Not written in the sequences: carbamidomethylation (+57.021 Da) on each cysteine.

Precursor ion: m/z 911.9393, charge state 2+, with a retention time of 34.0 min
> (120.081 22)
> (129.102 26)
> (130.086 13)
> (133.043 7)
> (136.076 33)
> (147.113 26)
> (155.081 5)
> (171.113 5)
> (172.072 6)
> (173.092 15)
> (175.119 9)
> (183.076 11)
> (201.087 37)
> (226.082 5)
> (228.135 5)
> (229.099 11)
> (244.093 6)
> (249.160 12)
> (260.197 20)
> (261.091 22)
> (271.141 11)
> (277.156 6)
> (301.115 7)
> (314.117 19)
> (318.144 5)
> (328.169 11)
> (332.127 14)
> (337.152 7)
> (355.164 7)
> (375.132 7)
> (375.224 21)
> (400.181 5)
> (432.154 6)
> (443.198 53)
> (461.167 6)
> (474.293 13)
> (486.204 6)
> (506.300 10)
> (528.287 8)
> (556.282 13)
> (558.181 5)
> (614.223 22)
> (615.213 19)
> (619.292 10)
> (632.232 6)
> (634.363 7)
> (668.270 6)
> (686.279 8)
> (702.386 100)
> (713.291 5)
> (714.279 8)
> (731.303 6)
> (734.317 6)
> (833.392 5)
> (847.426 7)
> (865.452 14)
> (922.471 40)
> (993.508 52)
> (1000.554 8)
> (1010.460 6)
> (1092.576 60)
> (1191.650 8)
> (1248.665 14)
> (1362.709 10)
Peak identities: y1 = 147.113, y2 = 260.197, y3 = 375.224, y4 = 474.293, y6 = 702.386, y7 = 865.452, y8 = 922.471, y9 = 993.508, y10 = 1092.576, y11 = 1191.650, y12 = 1248.665, y13 = 1362.709, y16^2+ = 847.426, b2 = 201.087, b3 = 332.127, b4 = 461.167, b6 = 632.232, b7 = 731.303, y1-18 = 129.102, y1-17 = 130.086, b2-18 = 183.076, b3-18 = 314.117, b5-17 = 558.181, b6-18 = 614.223, b6-17 = 615.213, b7-18 = 713.291, b7-17 = 714.279, a2 = 173.092, VA internal = 171.113, NG internal = 172.072, EN-18 internal = 226.082, VAG internal = 228.135, PM internal = 229.099, EN internal = 244.093, ME internal = 261.091, NGV internal = 271.141, ENG internal = 301.115, GYP internal = 318.144, PMV internal = 328.169, MEN internal = 375.132, ENGV internal = 400.181, MENG internal = 432.154, PMVD internal = 443.198, PMVDI internal = 556.282, imm(Y) = 136.076
Plausible peptides:
1) EAMENGVVAGYPMVDIK, probability 99%
Modifications: none; Formula: C79H127N19O26S2; Calculated monoisotopic mass: 1821.8641 Da; Precursor error: -0.0 ppm; Share of listed intensity explained: 84%; Cleavages seen: 15 of 16; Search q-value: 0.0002; Residues whose order the peaks leave open: P12-M13

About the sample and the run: Proteolytic enzyme: trypsin. Spectra were acquired by HCD fragmentation; the instrument was Q Exactive HF.